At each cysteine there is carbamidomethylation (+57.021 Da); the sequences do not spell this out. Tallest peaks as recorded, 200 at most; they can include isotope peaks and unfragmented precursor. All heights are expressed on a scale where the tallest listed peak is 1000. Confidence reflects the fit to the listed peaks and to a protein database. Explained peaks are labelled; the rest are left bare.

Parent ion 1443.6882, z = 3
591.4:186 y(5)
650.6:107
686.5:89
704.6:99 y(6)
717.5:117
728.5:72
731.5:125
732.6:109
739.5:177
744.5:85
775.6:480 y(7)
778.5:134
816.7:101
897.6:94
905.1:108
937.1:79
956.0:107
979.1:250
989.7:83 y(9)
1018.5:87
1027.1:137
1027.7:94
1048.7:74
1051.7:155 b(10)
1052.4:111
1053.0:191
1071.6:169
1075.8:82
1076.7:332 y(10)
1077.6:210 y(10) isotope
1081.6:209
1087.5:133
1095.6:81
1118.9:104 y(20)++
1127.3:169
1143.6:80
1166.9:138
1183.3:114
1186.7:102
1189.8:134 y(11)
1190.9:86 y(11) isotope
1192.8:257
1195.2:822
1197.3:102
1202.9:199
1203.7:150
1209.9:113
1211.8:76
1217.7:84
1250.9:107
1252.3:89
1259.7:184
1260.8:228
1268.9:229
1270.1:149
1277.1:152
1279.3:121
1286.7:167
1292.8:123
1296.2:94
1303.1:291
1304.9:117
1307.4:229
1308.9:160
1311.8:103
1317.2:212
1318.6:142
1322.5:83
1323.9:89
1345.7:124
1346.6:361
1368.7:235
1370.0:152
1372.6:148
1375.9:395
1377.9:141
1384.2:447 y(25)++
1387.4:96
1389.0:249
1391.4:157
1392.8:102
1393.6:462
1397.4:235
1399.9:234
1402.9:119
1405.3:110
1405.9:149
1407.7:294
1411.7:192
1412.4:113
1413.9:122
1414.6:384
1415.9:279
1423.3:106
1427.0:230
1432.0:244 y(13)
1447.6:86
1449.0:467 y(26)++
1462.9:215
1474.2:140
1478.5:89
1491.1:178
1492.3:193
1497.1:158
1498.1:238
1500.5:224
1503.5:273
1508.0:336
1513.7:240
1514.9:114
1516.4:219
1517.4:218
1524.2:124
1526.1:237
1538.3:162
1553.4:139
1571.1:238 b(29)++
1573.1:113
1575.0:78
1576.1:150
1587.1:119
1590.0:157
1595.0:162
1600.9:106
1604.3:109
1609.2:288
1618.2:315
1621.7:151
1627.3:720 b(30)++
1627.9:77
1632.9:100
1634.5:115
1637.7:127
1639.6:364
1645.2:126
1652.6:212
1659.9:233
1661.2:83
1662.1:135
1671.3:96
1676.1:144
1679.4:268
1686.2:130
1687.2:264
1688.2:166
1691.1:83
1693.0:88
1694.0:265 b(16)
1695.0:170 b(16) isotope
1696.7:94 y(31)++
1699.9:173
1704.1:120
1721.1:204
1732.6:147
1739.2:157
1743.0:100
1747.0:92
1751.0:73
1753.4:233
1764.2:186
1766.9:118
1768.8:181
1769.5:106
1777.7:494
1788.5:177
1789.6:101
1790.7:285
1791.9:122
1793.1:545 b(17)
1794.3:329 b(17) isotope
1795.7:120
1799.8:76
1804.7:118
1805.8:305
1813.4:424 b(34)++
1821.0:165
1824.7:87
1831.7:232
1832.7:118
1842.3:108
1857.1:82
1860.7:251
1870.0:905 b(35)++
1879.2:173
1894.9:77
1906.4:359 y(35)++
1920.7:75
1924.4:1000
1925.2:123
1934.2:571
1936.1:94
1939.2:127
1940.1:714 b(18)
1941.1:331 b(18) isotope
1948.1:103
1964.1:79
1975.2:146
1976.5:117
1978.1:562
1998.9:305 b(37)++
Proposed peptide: TTDVTGIIHLPEGVEMVM(ox)PGDN(deam)TEMNVELISTIAIEEGTR [55%]; TTDVTGIIHLPEGVEMVM(ox)PGDNTEMN(deam)VELISTIAIEEGTR [20%]; TTDVTGIIHLPEGVEMVMPGDNTEM(ox)N(deam)VELISTIAIEEGTR [10%]; TTDVTGIIHLPEGVEM(ox)VMPGDNTEMN(deam)VELISTIAIEEGTR [5%]
Positional isomers that this scan does not fully resolve.
Protein match: Elongation factor Tu (tuf, P33166) | Location: 337-376 | Protein's organism: Bacillus subtilis | Observed mass: 4328.043 Da

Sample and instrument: Taxonomy: Bacillus subtilis subsp. subtilis str. 168. The protease here was trypsin. Which fragmentation method? CID. Fragment masses are of low resolution, good to about 0.5 m/z.